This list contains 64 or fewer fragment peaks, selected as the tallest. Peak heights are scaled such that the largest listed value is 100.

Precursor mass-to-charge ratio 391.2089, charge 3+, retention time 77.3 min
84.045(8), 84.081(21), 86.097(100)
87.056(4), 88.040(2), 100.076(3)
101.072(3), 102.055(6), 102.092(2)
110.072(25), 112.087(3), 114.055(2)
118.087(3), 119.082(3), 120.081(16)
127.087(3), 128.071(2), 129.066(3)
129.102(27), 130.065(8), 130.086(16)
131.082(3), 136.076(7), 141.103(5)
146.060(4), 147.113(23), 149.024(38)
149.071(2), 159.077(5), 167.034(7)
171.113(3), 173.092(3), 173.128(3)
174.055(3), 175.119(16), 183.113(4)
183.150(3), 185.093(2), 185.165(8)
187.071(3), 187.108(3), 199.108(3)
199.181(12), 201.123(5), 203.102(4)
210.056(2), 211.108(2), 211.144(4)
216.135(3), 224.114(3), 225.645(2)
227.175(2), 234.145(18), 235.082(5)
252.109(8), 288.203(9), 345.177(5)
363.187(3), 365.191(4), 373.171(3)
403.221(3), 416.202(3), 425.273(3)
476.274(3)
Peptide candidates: {"LLNHW(+31.99)LESK": 0.85}
Modified residues: dioxidation on W5
Chemical formula: C53H82N14O16
Error: +1.3 ppm
Bonds covered: 6 of 8
Source protein: Probable clathrin heavy chain 1 (chc-1, P34574)
Observed mass: 1170.605 Da
Fragment matches:
84.05,imm(E-H2O)
84.08,imm(K-NH3)
86.10,imm(L/I)
87.06,imm(N)
102.06,imm(E)
110.07,imm(H)
129.10,y1-H2O
130.09,y1-NH3
147.11,y1
173.09,y3-H2O 2+
199.18,a2
216.14,y2-H2O
224.11,internal-NH-CO
227.18,b2
234.15,y2
252.11,internal-NH
345.18,y3-H2O
363.19,y3
365.19,internal-LNH
416.20,y6 2+
476.27,y4

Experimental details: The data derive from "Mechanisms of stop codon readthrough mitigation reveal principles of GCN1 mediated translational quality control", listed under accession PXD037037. The study's record names Caenorhabditis elegans and Homo sapiens. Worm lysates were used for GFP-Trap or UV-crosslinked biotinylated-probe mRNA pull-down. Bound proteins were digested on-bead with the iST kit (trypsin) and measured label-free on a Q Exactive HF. The enzyme used for digestion was trypsin. Note that the data were acquired on Q Exactive HF with HCD fragmentation.